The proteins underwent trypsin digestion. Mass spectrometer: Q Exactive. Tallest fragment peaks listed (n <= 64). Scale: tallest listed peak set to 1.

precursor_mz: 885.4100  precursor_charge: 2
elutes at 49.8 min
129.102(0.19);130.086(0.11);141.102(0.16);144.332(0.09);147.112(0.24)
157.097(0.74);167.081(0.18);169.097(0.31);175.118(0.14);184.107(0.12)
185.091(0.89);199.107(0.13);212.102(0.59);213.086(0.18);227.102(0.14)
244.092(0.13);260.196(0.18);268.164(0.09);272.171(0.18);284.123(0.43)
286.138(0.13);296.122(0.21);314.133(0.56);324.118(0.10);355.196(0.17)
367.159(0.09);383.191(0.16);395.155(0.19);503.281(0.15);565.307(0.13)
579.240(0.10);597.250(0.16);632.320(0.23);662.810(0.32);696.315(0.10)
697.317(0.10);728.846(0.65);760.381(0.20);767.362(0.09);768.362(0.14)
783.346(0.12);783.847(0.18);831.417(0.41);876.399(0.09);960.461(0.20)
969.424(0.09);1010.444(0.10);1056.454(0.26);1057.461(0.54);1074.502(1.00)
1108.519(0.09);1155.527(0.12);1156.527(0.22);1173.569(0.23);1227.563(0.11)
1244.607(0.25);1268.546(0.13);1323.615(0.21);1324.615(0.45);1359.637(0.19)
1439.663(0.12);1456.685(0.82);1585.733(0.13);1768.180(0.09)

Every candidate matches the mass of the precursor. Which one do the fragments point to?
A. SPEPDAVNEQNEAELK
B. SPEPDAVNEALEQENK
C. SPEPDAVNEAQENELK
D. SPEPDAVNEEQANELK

Choice C, SPEPDAVNEAQENELK.

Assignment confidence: very high
Ions assigned: 129.102 -> y1-H2O+, 130.086 -> y1-NH3+, 147.112 -> y1+, 157.097 -> a2+, 167.081 -> b2-H2O+, 185.091 -> b2+, 199.107 -> PE-CO internal, 213.086 -> PD internal, 227.102 -> PE internal, 244.092 -> NE internal, 260.196 -> y2+, 284.123 -> PDA internal, 286.138 -> a3+, 296.122 -> b3-H2O+, 314.133 -> b3+, 383.191 -> PDAV internal, 503.281 -> y4+, 579.240 -> b6-H2O+, 597.250 -> b6+, 632.320 -> y5+, 696.315 -> b7+, 728.846 -> y13++, 760.381 -> y6+, 831.417 -> y7+, 876.399 -> precursor-H2O++, 960.461 -> y8+, 1010.444 -> b10+, 1074.502 -> y9+, 1173.569 -> y10+, 1244.607 -> y11+, 1359.637 -> y12+, 1439.663 -> y13-NH3+, 1456.685 -> y13+, 1585.733 -> y14+
Further peaks fit a co-eluting peptide: MTPNPAVSSDSDVQYR, 2+, precursor 883.91. Ions: 175.118 -> y1+, 565.307 -> y4+, 767.362 -> y6+, 969.424 -> y8+, 1056.454 -> y9+, 1155.527 -> y10+, 1323.615 -> y12+